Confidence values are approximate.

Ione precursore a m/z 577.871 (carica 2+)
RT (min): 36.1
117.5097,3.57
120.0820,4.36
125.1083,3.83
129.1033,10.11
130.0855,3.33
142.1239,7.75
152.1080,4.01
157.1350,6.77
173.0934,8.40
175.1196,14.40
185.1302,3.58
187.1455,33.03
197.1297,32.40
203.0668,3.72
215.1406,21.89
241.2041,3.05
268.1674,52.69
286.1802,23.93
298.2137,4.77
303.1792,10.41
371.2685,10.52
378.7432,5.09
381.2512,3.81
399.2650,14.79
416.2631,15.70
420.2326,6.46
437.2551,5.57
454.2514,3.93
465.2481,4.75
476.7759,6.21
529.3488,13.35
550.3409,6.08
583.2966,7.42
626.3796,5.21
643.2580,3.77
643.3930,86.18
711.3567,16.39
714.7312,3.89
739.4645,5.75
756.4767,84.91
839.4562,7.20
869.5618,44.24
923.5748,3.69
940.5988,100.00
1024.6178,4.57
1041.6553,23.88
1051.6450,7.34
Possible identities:
1. LTALINLLQR (99%)
Modifications: none; Formula: C52H95N15O14
Fragment assignments:
157.1350: internal-AL-CO
173.0934: internal-TA
175.1196: y1
185.1302: internal-AL
187.1455: a2
197.1297: b2-H2O
215.1406: b2
268.1674: b3-H2O
286.1802: b3
298.2137: internal-ALI
303.1792: y2
371.2685: a4
378.7432: y6++
381.2512: b4-H2O
399.2650: b4
416.2631: y3
529.3488: y4
643.3930: y5
756.4767: y6
869.5618: y7
923.5748: y8-NH3
940.5988: y8
1024.6178: y9-NH3
1041.6553: y9

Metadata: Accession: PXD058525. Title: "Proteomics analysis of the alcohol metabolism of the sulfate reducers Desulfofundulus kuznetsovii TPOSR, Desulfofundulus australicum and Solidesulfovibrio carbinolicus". Sample conditions: material: cells; genotype: wild type; treatment: electron donor: ethanol; dose: 20 mM; medium: sulfate basal medium with cobalt and vitamin B12; time: mid-exponential phase. The proteins underwent trypsin digestion. Spectra from Orbitrap Exploris 480, fragmentation method HCD.